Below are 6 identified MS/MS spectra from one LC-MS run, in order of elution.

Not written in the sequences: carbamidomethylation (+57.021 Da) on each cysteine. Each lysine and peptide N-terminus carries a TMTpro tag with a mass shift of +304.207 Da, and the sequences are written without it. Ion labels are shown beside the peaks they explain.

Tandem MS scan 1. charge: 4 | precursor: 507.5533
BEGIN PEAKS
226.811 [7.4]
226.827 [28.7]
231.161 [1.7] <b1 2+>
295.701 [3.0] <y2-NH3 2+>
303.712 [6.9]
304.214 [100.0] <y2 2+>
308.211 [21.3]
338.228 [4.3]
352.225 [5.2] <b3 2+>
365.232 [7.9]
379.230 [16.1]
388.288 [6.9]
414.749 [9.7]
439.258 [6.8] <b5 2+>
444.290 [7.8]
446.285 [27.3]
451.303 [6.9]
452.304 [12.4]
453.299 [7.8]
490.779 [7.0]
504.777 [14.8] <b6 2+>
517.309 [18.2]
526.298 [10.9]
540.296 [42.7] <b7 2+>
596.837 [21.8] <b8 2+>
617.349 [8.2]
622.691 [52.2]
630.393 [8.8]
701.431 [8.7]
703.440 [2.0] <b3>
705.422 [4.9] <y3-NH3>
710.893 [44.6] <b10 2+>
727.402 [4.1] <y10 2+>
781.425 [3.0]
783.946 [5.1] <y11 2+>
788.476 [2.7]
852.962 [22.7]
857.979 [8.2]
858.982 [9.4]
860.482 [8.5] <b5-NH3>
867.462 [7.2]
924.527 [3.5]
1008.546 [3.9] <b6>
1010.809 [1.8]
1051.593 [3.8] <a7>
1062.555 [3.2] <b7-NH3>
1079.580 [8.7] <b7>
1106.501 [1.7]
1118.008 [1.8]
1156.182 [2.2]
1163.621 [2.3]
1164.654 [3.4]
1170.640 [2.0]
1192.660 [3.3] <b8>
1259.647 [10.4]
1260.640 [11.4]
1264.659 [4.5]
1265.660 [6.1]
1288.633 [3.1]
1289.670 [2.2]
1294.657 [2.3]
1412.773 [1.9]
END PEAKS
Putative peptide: RIESSMAIIDKR 99%
Protein: Ribose-phosphate pyrophosphokinase (prs, Q6MJR5); Residues: 185-196; Residues the ladder does not order: I9-D10, K11-R12

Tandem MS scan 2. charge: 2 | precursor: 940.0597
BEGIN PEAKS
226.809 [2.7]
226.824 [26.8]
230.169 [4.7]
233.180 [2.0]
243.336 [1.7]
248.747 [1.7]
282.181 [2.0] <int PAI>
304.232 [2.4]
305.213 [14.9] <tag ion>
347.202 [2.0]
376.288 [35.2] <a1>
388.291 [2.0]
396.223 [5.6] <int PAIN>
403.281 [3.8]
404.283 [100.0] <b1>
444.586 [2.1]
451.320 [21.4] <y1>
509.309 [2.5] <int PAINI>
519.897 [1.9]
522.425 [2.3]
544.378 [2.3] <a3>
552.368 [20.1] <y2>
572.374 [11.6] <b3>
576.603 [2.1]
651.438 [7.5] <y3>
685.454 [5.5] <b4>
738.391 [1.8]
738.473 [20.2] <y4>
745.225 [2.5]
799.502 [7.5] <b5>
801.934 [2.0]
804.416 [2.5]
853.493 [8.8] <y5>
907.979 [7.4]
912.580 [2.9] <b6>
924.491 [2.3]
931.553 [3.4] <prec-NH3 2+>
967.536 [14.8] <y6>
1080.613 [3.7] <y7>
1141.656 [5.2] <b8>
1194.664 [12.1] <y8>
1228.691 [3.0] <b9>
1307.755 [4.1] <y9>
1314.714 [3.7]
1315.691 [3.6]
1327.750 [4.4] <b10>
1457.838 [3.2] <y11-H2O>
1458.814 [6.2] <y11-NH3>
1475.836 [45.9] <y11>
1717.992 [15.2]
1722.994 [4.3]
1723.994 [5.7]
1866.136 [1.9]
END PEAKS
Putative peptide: VPAININDSVTK 99%
Protein: Adenosylhomocysteinase (ahcY, Q6MNC0); Residues: 203-214; Residues the ladder does not order: P2-A3

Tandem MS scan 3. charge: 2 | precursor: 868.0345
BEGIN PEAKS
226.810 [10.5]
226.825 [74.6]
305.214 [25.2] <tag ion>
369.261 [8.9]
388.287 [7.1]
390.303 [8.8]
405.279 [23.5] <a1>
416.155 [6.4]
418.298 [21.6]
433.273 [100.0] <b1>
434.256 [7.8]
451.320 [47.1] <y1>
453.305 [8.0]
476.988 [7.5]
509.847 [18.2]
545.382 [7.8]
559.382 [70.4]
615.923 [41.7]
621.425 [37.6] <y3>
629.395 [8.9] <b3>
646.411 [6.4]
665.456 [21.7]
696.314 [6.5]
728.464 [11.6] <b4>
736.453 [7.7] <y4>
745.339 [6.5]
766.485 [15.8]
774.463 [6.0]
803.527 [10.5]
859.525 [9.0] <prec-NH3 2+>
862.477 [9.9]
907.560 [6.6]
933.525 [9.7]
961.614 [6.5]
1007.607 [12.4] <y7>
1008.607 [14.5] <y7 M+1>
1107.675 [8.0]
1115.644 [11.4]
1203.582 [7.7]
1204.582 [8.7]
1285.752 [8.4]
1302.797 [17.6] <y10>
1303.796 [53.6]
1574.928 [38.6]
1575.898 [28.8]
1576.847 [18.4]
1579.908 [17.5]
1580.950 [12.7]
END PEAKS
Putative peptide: QPVVTGLDGLK 99%
Protein: Oxidoreductase family protein (Bd1496, Q6MMX6); Residues: 284-294; Residues the ladder does not order: P2-V3, T5-L7, G9-L10

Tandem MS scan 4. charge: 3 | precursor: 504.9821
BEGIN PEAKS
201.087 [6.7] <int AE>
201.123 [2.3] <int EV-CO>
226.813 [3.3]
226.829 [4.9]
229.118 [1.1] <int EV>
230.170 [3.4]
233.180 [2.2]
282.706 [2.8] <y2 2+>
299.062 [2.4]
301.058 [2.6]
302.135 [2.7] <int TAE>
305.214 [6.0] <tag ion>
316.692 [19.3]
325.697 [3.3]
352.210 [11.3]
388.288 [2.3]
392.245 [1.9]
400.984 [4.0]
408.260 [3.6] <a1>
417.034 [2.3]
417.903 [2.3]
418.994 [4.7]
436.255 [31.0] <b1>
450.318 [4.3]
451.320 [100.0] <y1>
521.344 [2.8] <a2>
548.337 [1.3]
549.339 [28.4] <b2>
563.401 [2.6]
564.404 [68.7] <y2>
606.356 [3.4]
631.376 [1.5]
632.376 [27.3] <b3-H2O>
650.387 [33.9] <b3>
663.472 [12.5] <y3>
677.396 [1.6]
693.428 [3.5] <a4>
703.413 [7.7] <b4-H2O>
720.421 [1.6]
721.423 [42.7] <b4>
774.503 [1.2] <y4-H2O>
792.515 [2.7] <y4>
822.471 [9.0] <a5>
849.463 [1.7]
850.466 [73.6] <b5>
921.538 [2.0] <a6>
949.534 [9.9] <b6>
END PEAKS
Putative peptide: MITAEVIK 99%
Protein: UDP-3-O-acylglucosamine N-acyltransferase (lpxD, Q6MPA8); Residues: 8-15; Residues the ladder does not order: none

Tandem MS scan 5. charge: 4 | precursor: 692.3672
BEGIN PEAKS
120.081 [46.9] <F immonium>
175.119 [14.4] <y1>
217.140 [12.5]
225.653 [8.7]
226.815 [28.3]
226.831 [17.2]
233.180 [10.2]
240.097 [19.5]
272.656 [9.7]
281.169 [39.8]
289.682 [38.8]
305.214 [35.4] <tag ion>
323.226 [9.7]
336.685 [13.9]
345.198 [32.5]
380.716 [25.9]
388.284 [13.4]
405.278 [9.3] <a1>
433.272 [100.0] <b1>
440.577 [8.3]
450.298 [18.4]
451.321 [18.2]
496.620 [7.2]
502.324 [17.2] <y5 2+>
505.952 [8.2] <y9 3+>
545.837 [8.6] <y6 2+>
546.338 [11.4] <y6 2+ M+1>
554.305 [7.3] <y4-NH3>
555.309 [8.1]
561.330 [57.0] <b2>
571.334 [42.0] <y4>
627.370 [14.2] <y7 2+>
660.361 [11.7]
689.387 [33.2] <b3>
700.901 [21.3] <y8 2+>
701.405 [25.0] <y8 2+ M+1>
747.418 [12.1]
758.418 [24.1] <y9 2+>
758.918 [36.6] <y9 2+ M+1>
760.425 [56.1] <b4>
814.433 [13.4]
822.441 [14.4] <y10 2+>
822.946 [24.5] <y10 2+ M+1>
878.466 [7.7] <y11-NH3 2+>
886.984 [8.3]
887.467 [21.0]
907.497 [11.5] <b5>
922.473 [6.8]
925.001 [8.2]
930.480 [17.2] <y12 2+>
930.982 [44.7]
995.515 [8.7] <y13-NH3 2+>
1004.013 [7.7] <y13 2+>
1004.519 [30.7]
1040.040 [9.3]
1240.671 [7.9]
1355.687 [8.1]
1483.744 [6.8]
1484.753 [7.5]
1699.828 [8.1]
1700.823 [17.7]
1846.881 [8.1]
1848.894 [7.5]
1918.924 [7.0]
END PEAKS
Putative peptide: QQQAFSEQDFYSKPWLR 99%
Protein: L,D-TPase catalytic domain-containing protein (Bd3176, Q6MII1); Residues: 64-80; Residues the ladder does not order: S6-E7, P14-L16

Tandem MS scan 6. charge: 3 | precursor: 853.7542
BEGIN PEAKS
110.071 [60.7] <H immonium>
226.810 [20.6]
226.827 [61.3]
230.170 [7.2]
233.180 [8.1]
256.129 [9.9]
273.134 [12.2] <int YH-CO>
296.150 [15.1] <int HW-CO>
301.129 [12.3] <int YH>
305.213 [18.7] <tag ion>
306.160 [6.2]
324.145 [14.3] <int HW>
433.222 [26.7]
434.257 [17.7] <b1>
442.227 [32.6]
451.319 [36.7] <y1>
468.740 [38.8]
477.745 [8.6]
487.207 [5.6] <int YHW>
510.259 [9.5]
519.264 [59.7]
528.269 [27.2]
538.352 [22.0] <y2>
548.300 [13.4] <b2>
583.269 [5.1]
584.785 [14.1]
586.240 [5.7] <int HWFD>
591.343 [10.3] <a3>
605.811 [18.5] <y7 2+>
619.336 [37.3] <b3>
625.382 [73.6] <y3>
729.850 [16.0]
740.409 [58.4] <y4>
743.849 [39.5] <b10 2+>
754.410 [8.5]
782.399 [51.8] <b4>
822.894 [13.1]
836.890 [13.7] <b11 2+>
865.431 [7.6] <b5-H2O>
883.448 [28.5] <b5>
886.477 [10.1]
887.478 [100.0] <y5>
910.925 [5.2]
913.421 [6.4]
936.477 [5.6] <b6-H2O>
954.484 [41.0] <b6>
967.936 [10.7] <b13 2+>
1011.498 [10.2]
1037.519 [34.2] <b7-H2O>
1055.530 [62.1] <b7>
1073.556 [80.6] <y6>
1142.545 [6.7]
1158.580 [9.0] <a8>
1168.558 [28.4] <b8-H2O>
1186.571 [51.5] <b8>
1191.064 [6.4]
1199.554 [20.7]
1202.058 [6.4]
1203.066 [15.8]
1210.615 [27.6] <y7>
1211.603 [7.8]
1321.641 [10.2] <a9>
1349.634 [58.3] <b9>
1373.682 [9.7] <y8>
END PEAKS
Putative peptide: ENAYTATMYHWFDSSK 99%
Protein: Dihydroflavonol-4-reductase (dfrA, Q6MRE5); Residues: 284-299; Residues the ladder does not order: none

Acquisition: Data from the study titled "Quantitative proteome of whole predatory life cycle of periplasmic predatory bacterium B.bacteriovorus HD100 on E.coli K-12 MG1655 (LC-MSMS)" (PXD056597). The analysed material came from Bdellovibrio bacteriovorus HD100. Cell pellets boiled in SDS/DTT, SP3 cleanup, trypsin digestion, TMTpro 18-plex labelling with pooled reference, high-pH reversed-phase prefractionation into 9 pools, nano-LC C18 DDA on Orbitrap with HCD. Experimental condition: strain: HD100 and K-12 MG1655; material: cell pellet; genotype: wild type; medium: Ca/HEPES buffer. The enzyme used for digestion was trypsin. Acquisition was done on Orbitrap Fusion Lumos.